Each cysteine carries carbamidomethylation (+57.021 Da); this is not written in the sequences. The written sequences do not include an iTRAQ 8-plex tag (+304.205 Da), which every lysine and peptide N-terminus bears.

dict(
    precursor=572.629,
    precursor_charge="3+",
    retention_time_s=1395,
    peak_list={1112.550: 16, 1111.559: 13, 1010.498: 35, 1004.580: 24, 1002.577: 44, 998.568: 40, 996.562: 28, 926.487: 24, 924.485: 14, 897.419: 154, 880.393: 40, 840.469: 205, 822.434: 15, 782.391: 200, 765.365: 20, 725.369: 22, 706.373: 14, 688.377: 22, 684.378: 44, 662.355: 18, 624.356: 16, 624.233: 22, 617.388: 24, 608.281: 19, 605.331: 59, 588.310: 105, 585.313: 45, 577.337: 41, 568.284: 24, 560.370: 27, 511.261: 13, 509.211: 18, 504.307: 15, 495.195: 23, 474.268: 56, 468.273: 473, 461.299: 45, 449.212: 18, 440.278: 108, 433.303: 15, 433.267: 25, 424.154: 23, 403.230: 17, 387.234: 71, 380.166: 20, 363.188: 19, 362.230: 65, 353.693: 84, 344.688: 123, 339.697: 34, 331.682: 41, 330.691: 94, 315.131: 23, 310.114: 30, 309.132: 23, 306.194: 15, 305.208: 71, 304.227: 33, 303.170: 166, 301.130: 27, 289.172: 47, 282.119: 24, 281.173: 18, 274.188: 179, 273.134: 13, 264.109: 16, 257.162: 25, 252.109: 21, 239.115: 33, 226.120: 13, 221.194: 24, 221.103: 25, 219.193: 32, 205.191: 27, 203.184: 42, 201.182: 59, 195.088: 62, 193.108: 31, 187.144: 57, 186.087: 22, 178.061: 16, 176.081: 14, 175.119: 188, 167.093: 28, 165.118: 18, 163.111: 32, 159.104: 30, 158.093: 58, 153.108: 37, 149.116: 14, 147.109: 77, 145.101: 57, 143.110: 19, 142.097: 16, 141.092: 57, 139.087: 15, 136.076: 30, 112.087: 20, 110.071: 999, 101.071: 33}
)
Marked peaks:
* 175.119 = y1 +R
* 274.188 = y2 +V
* 403.230 = y3 +E
* 474.268 = y4 +A
* 588.310 = y5 +N
* 725.369 = y6 +H
* 363.188 = y6++
* 782.391 = y7 +G
* 897.419 = y8 +N[+0.9840]
* 449.212 = y8++
* 1010.498 = y9 +I
* 1111.559 = y10 +T
* 468.273 = b1 +Y
* 605.331 = b2 +H
* 303.170 = b2++
* 353.693 = b3++ +T
* 158.093 = y1-NH3
* 257.162 = y2-NH3
* 765.365 = y7-NH3
* 880.393 = y8-NH3
* 688.377 = b3-H2O
* 344.688 = b3-H2O++
* 440.278 = a1
* 577.337 = a2
* 167.093 = GH-CO internal
* 186.087 = NA internal
* 195.088 = GH internal
* 221.103 = HT-H2O internal
* 239.115 = HT internal
* 252.109 = HN internal
* 309.132 = GHN internal
* 310.114 = N[+0.9840]GH internal
* 315.131 = NAE internal
* 380.166 = GHNA internal
* 424.154 = N[+0.9840]GHN internal
* 110.071 = Imm-H
* 112.087 = Imm-R-NH3
* 136.076 = Imm-Y
Leading candidate: YHTIN[+0.9840]GHNAEVR
Posterior probability: 99%
PTMs: deamidation on N5
Formula: C67[13C]7H114N23[15N]O23
Theoretical neutral mass: 1714.8694 Da
Measured neutral mass: 1714.865 Da
Residues the ladder does not order: none

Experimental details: Biological source: Capra hircus. Sample details: strain: Anhui white goat; material: ovary; itraq mix: prepubertal and pubertal ovaries. The digestion used trypsin. Mass spectrometer: Q Exactive HF.